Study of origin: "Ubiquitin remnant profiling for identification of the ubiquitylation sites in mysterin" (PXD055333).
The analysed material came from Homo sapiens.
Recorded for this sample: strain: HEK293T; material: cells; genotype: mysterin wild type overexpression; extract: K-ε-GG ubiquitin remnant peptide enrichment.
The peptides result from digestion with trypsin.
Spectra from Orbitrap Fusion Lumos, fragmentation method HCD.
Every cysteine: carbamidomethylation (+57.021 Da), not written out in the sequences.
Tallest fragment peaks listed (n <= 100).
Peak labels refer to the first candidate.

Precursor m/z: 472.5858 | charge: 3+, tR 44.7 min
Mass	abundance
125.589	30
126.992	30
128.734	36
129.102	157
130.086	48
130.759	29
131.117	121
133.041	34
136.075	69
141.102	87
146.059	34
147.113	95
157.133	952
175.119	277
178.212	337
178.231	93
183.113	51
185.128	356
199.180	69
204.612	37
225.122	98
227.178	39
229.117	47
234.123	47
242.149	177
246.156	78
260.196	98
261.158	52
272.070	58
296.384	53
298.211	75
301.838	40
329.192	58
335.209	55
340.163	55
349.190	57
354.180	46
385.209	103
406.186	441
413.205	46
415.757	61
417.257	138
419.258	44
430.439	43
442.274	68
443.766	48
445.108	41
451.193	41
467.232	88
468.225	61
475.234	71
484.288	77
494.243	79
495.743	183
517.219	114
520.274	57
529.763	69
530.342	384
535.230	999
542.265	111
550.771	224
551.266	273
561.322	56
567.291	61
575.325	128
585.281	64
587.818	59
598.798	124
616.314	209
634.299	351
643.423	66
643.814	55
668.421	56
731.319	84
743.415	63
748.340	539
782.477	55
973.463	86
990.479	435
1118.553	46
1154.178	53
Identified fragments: 175.119 is y1+, 246.156 is y2+, 406.186 is y3+, 535.230 is y4+, 634.299 is y5+, 748.340 is y6+, 990.479 is y7+, 495.743 is y7++, 616.314 is y9++, 185.128 is b2+, 298.211 is b3+, 517.219 is y4-H2O+, 731.319 is y6-NH3+, 550.771 is y8-H2O++, 157.133 is a2+, 229.117 is internal VE, 242.149 is internal LQ, 484.288 is internal LQK[GG]
Top candidate: ALLQK[GG]NVECAR
Confidence: 0.99
Mods: a diglycine remnant of ubiquitin on K5
Intensity explained: 53%
Bond coverage: 9 of 10
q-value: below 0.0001
Protein's organism: Homo sapiens
Order not fixed by the main ion series: A1-L2